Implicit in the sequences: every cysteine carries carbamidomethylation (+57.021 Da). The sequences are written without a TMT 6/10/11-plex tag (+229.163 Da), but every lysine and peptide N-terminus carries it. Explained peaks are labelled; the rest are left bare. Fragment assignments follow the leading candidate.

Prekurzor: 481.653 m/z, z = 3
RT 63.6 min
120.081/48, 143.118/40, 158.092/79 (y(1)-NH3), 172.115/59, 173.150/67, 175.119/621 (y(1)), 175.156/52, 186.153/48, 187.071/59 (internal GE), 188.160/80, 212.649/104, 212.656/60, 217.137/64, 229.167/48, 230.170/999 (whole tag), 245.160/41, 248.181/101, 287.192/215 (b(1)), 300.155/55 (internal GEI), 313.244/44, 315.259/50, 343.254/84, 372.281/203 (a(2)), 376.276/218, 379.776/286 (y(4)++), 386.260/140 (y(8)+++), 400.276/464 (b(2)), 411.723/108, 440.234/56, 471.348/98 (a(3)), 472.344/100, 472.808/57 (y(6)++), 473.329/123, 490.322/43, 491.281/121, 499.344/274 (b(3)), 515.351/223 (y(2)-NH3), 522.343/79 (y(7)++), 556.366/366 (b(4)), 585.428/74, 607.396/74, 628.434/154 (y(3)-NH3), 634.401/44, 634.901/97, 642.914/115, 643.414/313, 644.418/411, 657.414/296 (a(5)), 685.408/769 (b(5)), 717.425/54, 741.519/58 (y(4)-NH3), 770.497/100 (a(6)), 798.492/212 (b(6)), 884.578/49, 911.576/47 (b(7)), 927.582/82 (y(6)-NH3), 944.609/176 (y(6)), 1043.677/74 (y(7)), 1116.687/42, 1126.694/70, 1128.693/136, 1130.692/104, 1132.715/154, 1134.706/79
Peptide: GLVGEIIKR (confidence 99%)
Modifications: only the fixed ones
Backbone bonds with an ion: 8 of 8

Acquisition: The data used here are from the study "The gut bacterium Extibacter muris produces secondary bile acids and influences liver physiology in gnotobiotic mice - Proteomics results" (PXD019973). The sample was taken from Mus musculus. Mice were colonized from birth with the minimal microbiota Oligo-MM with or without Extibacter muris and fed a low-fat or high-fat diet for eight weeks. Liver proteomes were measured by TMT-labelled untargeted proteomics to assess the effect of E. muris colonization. Sample details: material: liver. For digestion, trypsin was used. Instrument | Q Exactive HF.